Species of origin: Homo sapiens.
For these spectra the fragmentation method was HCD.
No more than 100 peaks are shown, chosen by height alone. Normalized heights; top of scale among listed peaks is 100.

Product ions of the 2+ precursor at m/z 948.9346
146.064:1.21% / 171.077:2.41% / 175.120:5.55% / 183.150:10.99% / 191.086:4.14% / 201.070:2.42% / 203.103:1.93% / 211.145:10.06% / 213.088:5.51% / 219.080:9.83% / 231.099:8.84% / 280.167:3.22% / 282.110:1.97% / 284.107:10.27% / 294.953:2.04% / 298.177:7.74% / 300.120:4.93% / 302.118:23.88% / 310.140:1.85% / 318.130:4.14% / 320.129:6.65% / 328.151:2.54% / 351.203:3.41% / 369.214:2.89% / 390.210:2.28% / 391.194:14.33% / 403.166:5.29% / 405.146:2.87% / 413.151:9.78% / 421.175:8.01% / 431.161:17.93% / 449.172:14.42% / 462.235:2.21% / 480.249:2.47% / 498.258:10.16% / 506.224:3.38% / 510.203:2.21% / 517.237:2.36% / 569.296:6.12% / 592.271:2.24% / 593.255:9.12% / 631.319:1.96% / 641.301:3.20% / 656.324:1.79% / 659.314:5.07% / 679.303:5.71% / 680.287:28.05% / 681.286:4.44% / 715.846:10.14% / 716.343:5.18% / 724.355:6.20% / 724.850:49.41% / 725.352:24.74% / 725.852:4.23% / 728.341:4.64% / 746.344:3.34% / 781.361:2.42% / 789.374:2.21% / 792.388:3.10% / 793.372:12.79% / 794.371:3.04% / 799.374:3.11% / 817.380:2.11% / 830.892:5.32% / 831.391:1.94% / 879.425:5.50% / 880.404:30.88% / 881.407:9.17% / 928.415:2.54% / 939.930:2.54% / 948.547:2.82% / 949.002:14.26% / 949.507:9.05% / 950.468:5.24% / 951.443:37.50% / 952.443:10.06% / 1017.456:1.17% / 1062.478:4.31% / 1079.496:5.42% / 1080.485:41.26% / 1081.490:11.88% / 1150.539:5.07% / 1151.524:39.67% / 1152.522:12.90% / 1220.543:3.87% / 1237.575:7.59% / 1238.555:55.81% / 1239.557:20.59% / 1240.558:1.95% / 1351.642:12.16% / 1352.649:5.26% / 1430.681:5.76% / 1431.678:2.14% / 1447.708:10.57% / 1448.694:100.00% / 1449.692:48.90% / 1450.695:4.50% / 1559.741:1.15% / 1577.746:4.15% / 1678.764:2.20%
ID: MSTEPLSAEASLSSDSQ(deam)R
ID confidence: firm
Modified residues: deamidation on Q17
Monoisotopic mass: 1895.8419 Da
Intensity explained: 85%
Backbone bonds with an ion: 15 of 17
Source protein: RUN domain-containing protein 3A (RUNDC3A, Q59EK9)
Position in protein: 368-385
Fragment ions: 175.120 y(1), 391.194 y(3), 506.224 y(4), 593.255 y(5), 680.287 y(6), 793.372 y(7), 880.404 y(8), 951.443 y(9), 1080.485 y(10), 1151.524 y(11), 1238.555 y(12), 1351.642 y(13), 1448.694 y(14), 724.850 y(14)++, 1577.746 y(15), 789.374 y(15)++, 219.080 b(2), 320.129 b(3), 449.172 b(4), 659.314 b(6), 746.344 b(7), 817.380 b(8), 1017.456 b(10), 1062.478 y(10)-H2O, 1220.543 y(12)-H2O, 1430.681 y(14)-H2O, 715.846 y(14)-H2O++, 830.892 y(16)-H2O++, 201.070 b(2)-H2O, 302.118 b(3)-H2O, 431.161 b(4)-H2O, 641.301 b(6)-H2O, 799.374 b(8)-H2O, 928.415 b(9)-H2O, 191.086 a(2), 421.175 a(4), 631.319 a(6), 939.930 precursor-H2O++, 183.150 internal PL-CO, 203.103 internal TE-CO, 211.145 internal PL, 213.088 internal TE-H2O, 231.099 internal TE, 280.167 internal PLS-H2O, 298.177 internal PLS, 300.120 internal STE-H2O, 310.140 internal TEP-H2O, 318.130 internal STE, 328.151 internal TEP, 369.214 internal PLSA, 498.258 internal PLSAE, 569.296 internal PLSAEA, 681.286 y(6) isotope, 716.343 y(14)-H2O++ isotope, 725.352 y(14)++ isotope, 725.852 y(14)++ 2nd isotope, 794.371 y(7) isotope, 831.391 y(16)-H2O++ isotope, 881.407 y(8) isotope, 952.443 y(9) isotope, 1081.490 y(10) isotope, 1152.522 y(11) isotope, 1239.557 y(12) isotope, 1240.558 y(12) 2nd isotope, 1352.649 y(13) isotope, 1431.678 y(14)-H2O isotope, 1449.692 y(14) isotope, 1450.695 y(14) 2nd isotope